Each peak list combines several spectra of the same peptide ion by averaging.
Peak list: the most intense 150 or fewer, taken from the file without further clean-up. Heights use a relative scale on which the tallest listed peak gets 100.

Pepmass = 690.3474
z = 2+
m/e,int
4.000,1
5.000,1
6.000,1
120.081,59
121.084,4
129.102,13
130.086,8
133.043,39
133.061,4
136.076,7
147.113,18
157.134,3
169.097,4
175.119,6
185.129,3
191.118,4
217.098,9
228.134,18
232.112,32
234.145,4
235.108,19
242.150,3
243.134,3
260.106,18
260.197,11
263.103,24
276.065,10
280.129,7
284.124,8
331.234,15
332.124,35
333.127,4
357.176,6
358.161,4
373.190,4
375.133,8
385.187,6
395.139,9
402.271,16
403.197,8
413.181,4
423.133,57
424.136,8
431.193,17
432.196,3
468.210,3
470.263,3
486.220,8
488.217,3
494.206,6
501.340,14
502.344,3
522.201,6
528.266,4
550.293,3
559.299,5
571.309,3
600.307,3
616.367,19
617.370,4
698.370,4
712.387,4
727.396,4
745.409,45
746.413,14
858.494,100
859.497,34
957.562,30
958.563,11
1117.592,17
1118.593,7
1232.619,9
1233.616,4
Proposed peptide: FDC[Carbamidomethyl]VLEDVAAIK, near certain
PTMs: carbamidomethylation on C3; Stretches of unproven order: none
Peak assignments: F immonium at 120.081, F immonium M+1 at 121.084, y1-H2O at 129.102, y1-NH3 at 130.086, C(cam) immonium at 133.043, y1 at 147.113, AI-CO internal at 157.134, AI internal at 185.129, C[Carbamidomethyl]V-CO internal at 232.112, a2 at 235.108, VAA internal at 242.150, LE internal at 243.134, C[Carbamidomethyl]V internal at 260.106, y2 at 260.197, b2 at 263.103, DC[Carbamidomethyl] internal at 276.065, y3 at 331.234, DVAA internal at 357.176, LED internal at 358.161, C[Carbamidomethyl]VL internal at 373.190, DC[Carbamidomethyl]V internal at 375.133, a3 at 395.139, y4 at 402.271, b3 at 423.133, b3 M+1 at 424.136, DC[Carbamidomethyl]VL internal at 488.217, a4 at 494.206, y5 at 501.340, y5 M+1 at 502.344, b4 at 522.201, y10-H2O^2+ at 550.293, y10^2+ at 559.299, y6 at 616.367, y6 M+1 at 617.370, y7-H2O at 727.396, y7 at 745.409, y7 M+1 at 746.413, y8 at 858.494, y8 M+1 at 859.497, y9 at 957.562, y9 M+1 at 958.563, y10 at 1117.592, y10 M+1 at 1118.593, y11 at 1232.619, y11 M+1 at 1233.616

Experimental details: This one is from Escherichia coli. Fragmented using HCD.